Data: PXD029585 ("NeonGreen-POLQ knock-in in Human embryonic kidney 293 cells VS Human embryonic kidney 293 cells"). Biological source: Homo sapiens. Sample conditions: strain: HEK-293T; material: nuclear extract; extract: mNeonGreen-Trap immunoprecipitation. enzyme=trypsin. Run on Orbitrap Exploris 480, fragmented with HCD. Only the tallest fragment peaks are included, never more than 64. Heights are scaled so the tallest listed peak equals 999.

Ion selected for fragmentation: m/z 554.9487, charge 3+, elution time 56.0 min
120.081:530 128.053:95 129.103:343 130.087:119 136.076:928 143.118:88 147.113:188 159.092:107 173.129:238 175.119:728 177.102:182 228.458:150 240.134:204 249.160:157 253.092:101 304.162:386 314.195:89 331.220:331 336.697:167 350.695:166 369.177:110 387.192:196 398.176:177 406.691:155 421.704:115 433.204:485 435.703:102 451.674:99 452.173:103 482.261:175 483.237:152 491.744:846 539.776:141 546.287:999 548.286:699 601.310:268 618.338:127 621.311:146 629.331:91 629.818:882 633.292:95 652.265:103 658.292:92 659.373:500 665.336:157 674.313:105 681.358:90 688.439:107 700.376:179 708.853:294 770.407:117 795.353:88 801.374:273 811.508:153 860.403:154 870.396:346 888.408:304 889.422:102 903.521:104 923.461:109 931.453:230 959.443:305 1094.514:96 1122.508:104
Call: EKEIFDNQLLEER
Probability: 99%
Calculated mass: 1661.8261 Da; Precursor mass error: -1.1 ppm; Share of listed intensity explained: 29%; Backbone bonds with an ion: 6 of 12; From protein: PWWP domain-containing DNA repair factor 3A (PWWP3A, Q2TAK8); Species: Homo sapiens; Residues whose order the peaks leave open: E1-E3, I4-Q8
Peak identities: 546.29: y4 | 175.12: y1 | 120.08: immonium F | 659.37: y5 | 433.20: y3 | 304.16: y2 | 240.13: b2-H2O | 387.19: b3 | 482.26: b4-H2O | 770.41: y6-NH3 | 369.18: b3-H2O | 629.33: b5-H2O